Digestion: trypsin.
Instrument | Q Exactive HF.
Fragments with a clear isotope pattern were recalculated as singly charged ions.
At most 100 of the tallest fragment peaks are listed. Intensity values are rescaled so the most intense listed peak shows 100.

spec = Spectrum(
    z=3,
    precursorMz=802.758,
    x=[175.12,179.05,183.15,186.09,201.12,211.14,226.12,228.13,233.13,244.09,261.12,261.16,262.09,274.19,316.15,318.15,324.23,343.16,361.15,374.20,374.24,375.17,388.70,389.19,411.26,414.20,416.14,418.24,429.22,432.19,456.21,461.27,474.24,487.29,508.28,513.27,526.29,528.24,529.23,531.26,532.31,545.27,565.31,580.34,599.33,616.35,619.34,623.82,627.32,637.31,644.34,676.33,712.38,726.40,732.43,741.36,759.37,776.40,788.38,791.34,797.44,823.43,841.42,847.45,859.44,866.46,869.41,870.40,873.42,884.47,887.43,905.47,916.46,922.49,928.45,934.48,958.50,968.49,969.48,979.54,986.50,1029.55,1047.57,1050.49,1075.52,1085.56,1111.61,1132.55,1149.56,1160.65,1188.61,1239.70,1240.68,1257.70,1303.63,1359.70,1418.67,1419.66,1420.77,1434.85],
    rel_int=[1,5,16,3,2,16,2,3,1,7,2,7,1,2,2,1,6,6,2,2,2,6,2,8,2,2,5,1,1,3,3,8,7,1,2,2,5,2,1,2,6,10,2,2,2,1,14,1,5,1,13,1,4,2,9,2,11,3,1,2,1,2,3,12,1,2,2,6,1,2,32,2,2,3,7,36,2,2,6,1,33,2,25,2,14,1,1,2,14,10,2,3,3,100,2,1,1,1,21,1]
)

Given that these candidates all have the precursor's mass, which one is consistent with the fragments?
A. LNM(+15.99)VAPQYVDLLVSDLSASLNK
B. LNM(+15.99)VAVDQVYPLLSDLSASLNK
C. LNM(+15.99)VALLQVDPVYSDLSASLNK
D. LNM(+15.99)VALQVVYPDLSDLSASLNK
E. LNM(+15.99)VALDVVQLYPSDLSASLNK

Chosen: B (LNM(+15.99)VAVDQVYPLLSDLSASLNK). b and y ions matched in the spectrum: 12 for A, 22 for B, 12 for C, 14 for D and 12 for E.

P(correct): 99%
Peak identities: 183.15 [internal PL-CO] | 201.12 [internal LS] | 211.14 [internal PL] | 228.13 [b2] | 233.13 [internal YP-CO] | 244.09 [internal DQ] | 261.12 [internal YP] | 261.16 [y2] | 262.09 [internal NM(+15.99)] | 316.15 [internal LSD] | 318.15 [internal M(+15.99)VA] | 324.23 [internal PLL] | 343.16 [internal VDQ] | 361.15 [internal NM(+15.99)V] | 374.20 [internal YPL] | 374.24 [y3] | 375.17 [b3] | 411.26 [internal PLLS] | 414.20 [internal AVDQ] | 432.19 [internal NM(+15.99)VA] | 461.27 [y4] | 474.24 [b4] | 487.29 [internal YPLL] | 526.29 [internal PLLSD] | 528.24 [b5-NH3] | 532.31 [y5] | 545.27 [b5] | 580.34 [b6-CH4SO] | 619.34 [y6] | 627.32 [b6-NH3] | 644.34 [b6] | 732.43 [y7] | 741.36 [b7-H2O] | 759.37 [b7] | 823.43 [b8-CH4SO] | 847.45 [y8] | 859.44 [a8] | 869.41 [b8-H2O] | 870.40 [b8-NH3] | 887.43 [b8] | 922.49 [y17-H2O++] | 934.48 [y9] | 958.50 [y18-NH3++] | 968.49 [b9-H2O] | 969.48 [b9-NH3] | 986.50 [b9] | 1047.57 [y10] | 1085.56 [b10-CH4SO] | 1149.56 [b10] | 1160.65 [y11] | 1239.70 [y12-H2O] | 1240.68 [y12-NH3] | 1257.70 [y12] | 1359.70 [b12] | 1420.77 [y13]